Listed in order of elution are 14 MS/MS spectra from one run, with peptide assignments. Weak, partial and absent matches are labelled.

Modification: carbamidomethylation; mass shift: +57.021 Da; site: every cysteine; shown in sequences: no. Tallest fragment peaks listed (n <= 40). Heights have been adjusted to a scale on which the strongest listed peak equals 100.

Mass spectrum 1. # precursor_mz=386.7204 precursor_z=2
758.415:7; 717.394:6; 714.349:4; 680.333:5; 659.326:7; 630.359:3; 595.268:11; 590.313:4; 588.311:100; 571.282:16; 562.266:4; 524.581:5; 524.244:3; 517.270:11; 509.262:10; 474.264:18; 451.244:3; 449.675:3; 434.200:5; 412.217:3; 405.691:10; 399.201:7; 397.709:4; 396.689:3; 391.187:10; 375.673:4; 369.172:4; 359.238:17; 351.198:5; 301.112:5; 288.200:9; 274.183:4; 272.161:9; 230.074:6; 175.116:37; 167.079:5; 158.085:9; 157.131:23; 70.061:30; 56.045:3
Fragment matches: y1 +R at 175.116, y2 +I at 288.200, y3 +A at 359.238, y4 +D at 474.264, y5 +N at 588.311, y6++ +L at 351.198, y5-NH3 at 571.282, a2 at 157.131, internal ND at 230.074, internal NDA at 301.112
Top candidate: ALNDAIR - secure, 98%
Modifications: none | Bonds covered: 6 of 6

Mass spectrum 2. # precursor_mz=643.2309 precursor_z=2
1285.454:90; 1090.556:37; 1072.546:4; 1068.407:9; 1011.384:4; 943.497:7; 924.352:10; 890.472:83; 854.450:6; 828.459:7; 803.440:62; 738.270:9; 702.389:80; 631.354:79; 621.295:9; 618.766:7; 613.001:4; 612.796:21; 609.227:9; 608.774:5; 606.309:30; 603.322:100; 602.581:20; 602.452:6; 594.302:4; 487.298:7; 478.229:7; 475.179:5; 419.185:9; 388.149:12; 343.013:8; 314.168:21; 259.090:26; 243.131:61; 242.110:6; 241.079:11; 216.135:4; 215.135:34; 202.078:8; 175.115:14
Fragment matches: y5 at 609.227, y6 +E at 738.270, y7 +W at 924.352, y8 +S at 1011.384, y9 +G at 1068.407, precursor at 1285.454
Top candidate: GCGSWECGCGR - probable, 90%
Modifications: only the fixed ones | Bonds covered: 5 of 10

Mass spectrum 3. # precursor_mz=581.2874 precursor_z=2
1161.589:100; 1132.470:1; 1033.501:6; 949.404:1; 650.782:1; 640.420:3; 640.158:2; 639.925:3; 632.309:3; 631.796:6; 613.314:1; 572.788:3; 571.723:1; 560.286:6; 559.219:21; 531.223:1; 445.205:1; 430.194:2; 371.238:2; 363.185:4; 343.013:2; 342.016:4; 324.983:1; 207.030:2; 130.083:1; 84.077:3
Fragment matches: none made
Top candidate: unknown

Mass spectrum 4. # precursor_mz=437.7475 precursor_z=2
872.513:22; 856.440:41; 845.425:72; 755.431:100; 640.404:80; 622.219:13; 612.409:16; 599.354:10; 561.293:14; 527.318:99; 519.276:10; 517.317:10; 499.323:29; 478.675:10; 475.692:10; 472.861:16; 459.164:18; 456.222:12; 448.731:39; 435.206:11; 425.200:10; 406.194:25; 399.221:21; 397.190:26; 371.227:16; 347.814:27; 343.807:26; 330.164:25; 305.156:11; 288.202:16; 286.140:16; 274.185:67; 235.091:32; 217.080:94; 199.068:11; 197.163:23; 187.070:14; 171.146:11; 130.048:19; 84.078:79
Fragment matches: none made
Top candidate: not identified

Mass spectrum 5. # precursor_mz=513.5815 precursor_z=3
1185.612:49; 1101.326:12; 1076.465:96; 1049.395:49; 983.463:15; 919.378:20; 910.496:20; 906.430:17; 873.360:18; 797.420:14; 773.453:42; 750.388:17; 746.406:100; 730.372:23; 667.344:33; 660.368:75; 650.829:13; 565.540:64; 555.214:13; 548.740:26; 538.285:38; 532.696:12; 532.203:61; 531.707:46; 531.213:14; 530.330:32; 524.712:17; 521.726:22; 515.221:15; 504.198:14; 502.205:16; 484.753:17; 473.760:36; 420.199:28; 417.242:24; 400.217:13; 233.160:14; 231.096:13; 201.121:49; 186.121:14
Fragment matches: none made
Top candidate: unassigned

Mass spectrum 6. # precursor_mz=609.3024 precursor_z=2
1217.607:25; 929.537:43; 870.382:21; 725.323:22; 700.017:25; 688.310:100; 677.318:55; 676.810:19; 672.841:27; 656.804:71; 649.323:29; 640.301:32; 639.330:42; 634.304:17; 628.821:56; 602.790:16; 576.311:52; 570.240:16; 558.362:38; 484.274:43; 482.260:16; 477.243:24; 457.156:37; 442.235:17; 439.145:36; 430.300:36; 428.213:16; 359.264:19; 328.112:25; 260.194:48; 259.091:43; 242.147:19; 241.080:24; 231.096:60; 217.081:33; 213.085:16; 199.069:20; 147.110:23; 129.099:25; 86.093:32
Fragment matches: none made
Top candidate: unidentified

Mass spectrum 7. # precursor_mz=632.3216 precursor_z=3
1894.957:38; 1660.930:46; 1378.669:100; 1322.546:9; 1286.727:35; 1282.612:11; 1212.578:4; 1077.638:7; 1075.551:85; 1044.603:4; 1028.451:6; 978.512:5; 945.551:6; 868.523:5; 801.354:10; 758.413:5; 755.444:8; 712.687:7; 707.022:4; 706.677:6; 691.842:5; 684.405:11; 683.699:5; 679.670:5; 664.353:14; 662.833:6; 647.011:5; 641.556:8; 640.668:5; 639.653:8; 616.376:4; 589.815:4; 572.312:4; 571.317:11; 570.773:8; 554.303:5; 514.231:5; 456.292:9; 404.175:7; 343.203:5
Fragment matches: none made
Top candidate: unassigned

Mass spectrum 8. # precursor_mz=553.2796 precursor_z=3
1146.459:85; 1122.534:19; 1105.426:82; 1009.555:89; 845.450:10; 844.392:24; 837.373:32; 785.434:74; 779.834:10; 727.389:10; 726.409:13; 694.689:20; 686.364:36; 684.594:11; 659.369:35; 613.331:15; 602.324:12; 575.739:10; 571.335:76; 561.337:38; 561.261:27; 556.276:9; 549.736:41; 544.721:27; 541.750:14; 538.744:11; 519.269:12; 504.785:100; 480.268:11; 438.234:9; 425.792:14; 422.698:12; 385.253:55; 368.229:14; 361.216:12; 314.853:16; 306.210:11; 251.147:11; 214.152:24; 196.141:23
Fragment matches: none made
Top candidate: no peptide assigned

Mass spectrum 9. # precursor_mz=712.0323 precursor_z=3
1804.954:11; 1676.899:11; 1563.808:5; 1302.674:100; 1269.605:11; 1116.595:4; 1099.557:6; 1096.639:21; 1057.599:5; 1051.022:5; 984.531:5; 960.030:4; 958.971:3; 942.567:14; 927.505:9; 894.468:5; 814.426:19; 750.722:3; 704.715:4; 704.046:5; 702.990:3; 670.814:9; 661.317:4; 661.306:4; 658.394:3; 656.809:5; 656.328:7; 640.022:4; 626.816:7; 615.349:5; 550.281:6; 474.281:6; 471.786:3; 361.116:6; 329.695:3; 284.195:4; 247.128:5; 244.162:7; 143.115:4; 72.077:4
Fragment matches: none made
Top candidate: no peptide assigned

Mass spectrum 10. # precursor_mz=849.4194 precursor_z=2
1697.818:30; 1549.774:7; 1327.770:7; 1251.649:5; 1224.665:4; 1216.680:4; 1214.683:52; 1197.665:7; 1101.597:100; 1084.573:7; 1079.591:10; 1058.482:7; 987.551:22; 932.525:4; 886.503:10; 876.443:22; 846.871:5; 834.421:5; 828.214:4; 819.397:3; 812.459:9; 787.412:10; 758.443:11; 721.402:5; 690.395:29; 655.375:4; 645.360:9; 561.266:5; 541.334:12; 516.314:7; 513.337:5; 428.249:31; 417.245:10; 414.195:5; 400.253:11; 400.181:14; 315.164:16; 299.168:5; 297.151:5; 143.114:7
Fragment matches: none made
Top candidate: unidentified

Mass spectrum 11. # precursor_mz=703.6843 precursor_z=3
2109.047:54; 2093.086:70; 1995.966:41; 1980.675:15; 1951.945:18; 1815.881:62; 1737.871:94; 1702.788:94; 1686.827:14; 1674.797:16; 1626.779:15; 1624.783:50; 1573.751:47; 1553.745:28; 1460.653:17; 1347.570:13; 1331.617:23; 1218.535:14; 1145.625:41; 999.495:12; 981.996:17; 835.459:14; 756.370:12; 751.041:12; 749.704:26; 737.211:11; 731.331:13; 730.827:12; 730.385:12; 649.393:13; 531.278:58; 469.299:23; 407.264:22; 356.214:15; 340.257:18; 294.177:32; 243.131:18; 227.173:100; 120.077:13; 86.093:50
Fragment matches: none made
Top candidate: unassigned

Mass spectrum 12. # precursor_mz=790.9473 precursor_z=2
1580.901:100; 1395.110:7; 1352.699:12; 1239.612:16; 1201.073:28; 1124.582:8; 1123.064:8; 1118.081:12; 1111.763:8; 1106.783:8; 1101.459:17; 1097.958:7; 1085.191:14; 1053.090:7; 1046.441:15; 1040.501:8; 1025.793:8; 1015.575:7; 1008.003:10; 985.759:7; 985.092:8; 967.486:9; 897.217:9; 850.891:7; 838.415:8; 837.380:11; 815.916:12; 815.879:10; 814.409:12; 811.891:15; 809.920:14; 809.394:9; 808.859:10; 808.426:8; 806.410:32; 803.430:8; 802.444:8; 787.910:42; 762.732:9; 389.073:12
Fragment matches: y9 at 1015.575, precursor at 1580.901
Top candidate: IIPEIMIPLVGTER - uncertain, 60% / anything else - uncertain, 40%

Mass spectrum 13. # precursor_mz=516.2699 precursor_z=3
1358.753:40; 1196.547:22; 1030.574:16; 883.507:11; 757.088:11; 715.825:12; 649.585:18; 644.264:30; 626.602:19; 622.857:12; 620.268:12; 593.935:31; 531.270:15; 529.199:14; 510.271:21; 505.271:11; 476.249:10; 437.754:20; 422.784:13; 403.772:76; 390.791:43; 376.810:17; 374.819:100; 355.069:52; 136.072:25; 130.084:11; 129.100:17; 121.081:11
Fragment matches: y7 at 883.507, y8 +F at 1030.574, y10++ +TL at 622.857, y11 +N at 1358.753, y1-NH3 at 130.084, precursor-H2O+++ at 510.271
Top candidate: GMNTLFSFLNFKK - favoured, 80% / anything else - outside chance, 20%

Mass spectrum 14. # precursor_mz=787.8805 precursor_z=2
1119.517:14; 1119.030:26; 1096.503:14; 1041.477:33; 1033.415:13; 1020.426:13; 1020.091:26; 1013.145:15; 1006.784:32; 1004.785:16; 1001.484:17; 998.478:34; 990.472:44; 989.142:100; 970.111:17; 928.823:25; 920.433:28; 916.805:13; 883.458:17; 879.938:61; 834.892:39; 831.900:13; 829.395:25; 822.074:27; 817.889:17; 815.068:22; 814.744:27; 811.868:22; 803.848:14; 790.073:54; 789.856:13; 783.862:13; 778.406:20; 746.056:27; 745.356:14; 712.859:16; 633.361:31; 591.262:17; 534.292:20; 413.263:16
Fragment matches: none made
Top candidate: TGSYGFVNFIGNGNK - uncertain, 60% / anything else - uncertain, 40%

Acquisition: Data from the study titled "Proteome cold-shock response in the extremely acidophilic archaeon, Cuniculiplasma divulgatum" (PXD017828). Sample from Cuniculiplasma divulgatum. Experimental condition: strain: S5 (JCM 30642T); material: cells; medium: modified DSMZ medium 88. Proteolysis: trypsin.